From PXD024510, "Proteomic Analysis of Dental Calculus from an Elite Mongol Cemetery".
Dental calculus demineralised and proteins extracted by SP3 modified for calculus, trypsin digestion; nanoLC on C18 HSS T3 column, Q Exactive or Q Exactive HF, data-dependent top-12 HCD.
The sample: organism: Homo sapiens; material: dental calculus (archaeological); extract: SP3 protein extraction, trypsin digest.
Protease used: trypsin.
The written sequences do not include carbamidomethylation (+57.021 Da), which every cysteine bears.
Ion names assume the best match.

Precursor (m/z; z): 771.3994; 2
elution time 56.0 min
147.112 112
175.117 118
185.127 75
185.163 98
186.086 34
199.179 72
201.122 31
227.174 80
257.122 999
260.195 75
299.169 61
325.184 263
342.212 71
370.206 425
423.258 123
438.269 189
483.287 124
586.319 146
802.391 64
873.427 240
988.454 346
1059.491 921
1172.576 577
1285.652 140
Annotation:
y1: 147.112
y2: 260.195
y3: 423.258
y4: 586.319
y6: 802.391
y7: 873.427
y8: 988.454
y9: 1059.491
y10: 1172.576
y11: 1285.652
b3: 257.122
b4: 370.206
b5: 483.287
a4: 342.212
internal LA: 185.127
internal GQ: 186.086
internal LL-CO: 199.179
internal LL: 227.174
internal GQL: 299.169
Candidates, best first:
  AGQLLADATDYYIK | 0.99
Modified residues: none
Formula: C70H108N16O23